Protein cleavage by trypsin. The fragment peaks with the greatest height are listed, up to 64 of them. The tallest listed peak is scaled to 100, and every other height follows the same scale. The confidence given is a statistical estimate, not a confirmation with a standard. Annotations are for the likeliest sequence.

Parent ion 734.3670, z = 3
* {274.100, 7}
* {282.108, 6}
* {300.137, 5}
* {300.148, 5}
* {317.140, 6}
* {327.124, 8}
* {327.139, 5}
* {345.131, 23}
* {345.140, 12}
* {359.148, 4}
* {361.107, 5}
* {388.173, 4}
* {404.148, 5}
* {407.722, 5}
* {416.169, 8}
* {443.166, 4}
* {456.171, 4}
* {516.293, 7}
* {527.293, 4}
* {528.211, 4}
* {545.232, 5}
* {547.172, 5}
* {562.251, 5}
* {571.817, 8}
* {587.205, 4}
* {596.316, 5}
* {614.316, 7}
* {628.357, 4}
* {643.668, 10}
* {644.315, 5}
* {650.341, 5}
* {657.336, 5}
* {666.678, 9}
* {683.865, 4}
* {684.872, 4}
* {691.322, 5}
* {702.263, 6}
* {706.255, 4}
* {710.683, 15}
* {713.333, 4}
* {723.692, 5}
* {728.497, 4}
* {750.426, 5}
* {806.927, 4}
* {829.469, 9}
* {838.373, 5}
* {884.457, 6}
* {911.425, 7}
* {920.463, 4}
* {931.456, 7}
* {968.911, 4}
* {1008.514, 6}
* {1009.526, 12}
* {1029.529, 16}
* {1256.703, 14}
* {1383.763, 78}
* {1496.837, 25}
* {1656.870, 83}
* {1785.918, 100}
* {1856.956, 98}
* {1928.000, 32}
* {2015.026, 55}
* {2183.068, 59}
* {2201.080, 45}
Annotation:
* 274.100 = b3
* 327.124 = b4-H2O
* 345.140 = b4
* 407.722 = y7++
* 571.817 = y10++
* 628.357 = y11++
* 683.865 = y12-NH3++
* 710.683 = y19+++
* 884.457 = y15-H2O++
* 920.463 = y16-NH3++
* 1029.529 = y9
* 1383.763 = y12
* 1496.837 = y13
* 1656.870 = y14
* 1785.918 = y15
* 1856.956 = y16
* 1928.000 = y17
* 2015.026 = y18
* 2201.080 = prec
Call: ADSAAEC(+57.02)IQLISQGERPTVR (99%)
PTMs: carbamidomethylation on C7; Elemental formula: C90H153N29O33S; Precursor mass error: -5.2 ppm; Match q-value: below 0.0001; Precursor neutral mass: 2200.079 Da; Residues the ladder does not order: S12-Q13, G14-R20